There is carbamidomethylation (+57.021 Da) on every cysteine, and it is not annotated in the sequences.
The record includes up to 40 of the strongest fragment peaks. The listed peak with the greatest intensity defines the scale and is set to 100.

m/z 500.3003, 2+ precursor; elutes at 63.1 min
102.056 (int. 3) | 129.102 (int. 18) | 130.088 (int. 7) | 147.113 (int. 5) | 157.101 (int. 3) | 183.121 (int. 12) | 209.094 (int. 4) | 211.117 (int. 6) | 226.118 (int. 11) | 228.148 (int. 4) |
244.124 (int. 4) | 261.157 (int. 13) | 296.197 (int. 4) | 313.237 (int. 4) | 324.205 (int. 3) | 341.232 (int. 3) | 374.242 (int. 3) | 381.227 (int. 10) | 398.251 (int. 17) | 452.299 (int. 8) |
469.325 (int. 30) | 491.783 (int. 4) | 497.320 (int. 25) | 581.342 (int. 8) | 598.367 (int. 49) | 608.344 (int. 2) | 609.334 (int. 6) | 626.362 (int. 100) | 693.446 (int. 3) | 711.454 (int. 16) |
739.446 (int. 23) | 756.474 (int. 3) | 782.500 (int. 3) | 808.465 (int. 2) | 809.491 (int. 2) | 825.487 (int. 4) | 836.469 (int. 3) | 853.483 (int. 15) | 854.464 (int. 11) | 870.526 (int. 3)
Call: RAIGVEINK
Conf.: 99%
Runners-up: none
PTMs: none
Formula: C43H78N14O13
Matched intensity: 82%
Bond coverage: 7 of 8
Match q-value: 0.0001
Annotated peaks: {"b6": 626.362, "a6": 598.367, "a5": 469.325, "b5": 497.320, "b7": 739.446, "y1-H2O": 129.102, "b4": 398.251, "a7": 711.454, "b8": 853.483, "y2": 261.157, "b4-NH3": 381.227, "y1-NH3": 130.088, "b6-NH3": 609.334, "b2-NH3": 211.117, "y1": 147.113, "a3": 313.237, "y8-H2O": 825.487, "b2": 228.148, "precursor-NH3++": 491.783, "b8-NH3": 836.469, "b3-NH3": 324.205, "y3": 374.242, "immonium E": 102.056, "b3": 341.232, "b6-H2O": 608.344}

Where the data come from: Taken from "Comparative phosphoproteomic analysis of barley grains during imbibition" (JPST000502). Sample conditions: organism: Hordeum vulgare; strain: Golden Promise; material: embryo; extract: phosphopeptide enrichment (HAMMOC, titania). Peptides were produced with trypsin as the protease. Spectrometer: TripleTOF 5600.